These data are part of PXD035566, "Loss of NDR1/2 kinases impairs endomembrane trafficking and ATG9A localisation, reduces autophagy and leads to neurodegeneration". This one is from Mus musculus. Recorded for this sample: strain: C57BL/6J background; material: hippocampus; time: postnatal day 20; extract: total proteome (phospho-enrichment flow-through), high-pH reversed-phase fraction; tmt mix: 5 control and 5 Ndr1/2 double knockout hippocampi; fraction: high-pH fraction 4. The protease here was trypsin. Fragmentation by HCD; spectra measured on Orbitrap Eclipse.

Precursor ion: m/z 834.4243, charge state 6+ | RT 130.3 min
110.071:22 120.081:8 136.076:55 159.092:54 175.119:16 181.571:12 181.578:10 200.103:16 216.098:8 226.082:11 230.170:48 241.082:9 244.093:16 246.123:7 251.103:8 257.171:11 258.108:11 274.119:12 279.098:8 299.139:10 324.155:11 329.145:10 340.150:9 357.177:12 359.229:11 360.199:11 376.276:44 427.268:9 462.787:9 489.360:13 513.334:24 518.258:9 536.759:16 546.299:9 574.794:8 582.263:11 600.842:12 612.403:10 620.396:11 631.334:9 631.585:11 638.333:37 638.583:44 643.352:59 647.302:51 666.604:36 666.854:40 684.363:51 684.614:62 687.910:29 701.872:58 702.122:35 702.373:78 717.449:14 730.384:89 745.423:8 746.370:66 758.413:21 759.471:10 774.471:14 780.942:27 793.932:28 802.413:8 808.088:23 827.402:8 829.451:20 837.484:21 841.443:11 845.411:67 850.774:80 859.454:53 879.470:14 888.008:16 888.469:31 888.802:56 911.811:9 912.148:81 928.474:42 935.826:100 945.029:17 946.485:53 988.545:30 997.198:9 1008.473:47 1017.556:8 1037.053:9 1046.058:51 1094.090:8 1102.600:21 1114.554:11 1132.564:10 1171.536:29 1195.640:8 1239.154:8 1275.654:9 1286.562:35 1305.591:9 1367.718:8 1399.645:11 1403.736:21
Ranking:
  [TMT6plex]-K[TMT6plex]HEAFESDLAAHQDRVEQIAAIAQELNELDYYDSPSVNAR	99%
PTMs: a TMT 6/10/11-plex tag on the N-terminus and a TMT 6/10/11-plex tag on K1
Monoisotopic mass: 5000.4946 Da
Mass error: +1.5 ppm
Explained intensity: 46%
Measured neutral mass: 5000.502 Da
Order taken from the database: K1-E3, F5-E6, S7-D8, H12-E17, I22-A23, Q24-E28, S36-V37, N38-A39
Matched peaks:
935.83 b21(3+)
730.38 y7
912.15 b20(3+)
850.77 b18(3+)
702.37 b8(2+) M+1
845.41 y8
643.35 y6
701.87 b8(2+)
888.80 b19(3+) M+1
136.08 imm(Y)
230.17 whole tag
1008.47 y9
1286.56 y11
888.47 b19(3+)
1171.54 y10
793.93 b10(2+)
808.09 b17(3+)
110.07 imm(H)
758.41 b9(2+)
829.45 b11(2+)
175.12 y1
357.18 internal VEQ
600.84 b6(2+)
360.20 y3
1399.65 y12
329.15 internal AQE
462.79 b4(2+)
1275.65 b18(2+)
997.20 b23(3+)
427.27 b3(2+)
546.30 y5
827.40 y8-18
1367.72 b20(2+)
120.08 imm(F)
Likely co-fragmented peptide: [TMT6plex]-LATGSDDNC[Carbamidomethyl]AAFFEGPPFK[TMT6plex], charge 3, m/z 834.75; its peaks: y1 376.28, y3 620.40, y4 717.45, y5 774.47, b11 1305.59